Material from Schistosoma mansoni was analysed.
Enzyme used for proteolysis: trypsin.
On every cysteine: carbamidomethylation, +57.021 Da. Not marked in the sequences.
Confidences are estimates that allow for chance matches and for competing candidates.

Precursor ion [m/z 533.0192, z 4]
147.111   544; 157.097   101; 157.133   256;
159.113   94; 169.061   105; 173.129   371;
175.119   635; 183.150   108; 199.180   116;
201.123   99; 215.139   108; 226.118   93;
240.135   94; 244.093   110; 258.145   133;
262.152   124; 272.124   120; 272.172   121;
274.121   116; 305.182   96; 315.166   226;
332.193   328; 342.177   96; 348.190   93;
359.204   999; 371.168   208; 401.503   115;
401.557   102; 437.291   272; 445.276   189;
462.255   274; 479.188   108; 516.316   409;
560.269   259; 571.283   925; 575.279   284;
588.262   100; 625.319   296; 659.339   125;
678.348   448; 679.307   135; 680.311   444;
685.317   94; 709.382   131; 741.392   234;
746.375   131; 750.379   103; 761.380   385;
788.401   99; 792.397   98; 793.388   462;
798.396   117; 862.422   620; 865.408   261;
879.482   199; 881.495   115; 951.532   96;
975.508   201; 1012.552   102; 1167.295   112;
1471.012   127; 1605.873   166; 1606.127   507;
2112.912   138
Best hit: NETKDPILLSGTHVM(ox)EGSGK (strong)
Mods: oxidation on M15
Calculated mass: 2128.0470 Da
Mass error: +0.3 ppm
Intensity explained: 10%
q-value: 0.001
Precursor neutral mass: 2128.048 Da
Order not fixed by the main ion series: N1-E2, T3-D5, L8-E16, G17-G19
Annotation: y1 147.111 | b2 244.093 | y4 348.190 | a5 560.269 | b5 588.262 | y7-64 659.339 | b6 685.317 | b7 798.396
Likely co-fragmented peptide: GDVLCVDASK, charge 2, m/z 532.26; its peaks: b3 272.124 | y3 305.182 | y6 679.307 | y7 792.397